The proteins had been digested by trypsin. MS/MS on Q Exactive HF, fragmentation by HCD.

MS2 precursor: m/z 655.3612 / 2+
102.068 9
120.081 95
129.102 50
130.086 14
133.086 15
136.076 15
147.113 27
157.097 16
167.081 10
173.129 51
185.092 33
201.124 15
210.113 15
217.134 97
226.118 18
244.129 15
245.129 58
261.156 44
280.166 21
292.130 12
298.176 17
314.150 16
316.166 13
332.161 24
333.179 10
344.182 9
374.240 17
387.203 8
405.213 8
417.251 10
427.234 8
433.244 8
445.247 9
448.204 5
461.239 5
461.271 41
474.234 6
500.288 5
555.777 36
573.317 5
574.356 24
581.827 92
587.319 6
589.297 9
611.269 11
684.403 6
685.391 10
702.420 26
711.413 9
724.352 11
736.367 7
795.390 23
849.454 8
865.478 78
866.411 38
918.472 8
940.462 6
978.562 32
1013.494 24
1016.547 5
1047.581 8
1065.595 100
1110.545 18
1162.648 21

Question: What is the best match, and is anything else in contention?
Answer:
#1 FPSLYQLSLNK: near certain, 99%

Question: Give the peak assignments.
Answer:
- y1, 147.113
- y2, 261.156
- y3, 374.240
- y4, 461.271
- y5, 574.356
- y6, 702.420
- y7, 865.478
- y7++, 433.244
- y8, 978.562
- y9, 1065.595
- y10, 1162.648
- y10++, 581.827
- b2, 245.129
- b3, 332.161
- b4, 445.247
- b6, 736.367
- b7, 849.454
- y1-H2O, 129.102
- y1-NH3, 130.086
- y2-NH3, 244.129
- y6-H2O, 684.403
- y6-NH3, 685.391
- y9-H2O, 1047.581
- y10-NH3++, 573.317
- b3-H2O, 314.150
- b4-H2O, 427.234
- b8-H2O, 918.472
- a2, 217.134
- a4, 417.251
- internal PS-CO, 157.097
- internal PS-H2O, 167.081
- internal PS, 185.092
- internal YQ, 292.130
- internal LYQ, 405.213
- internal PSLY, 461.239
- internal PSLYQ, 589.297
- imm. F, 120.081
- imm. Y, 136.076
Further peaks fit a co-eluting peptide: SLPFAALYDGEK (2+), giving b2 201.124, b3 298.176, y3 333.179, y4 448.204, b6 587.319, y5 611.269, y6 724.352, y7 795.390, y9 1013.494, y10 1110.545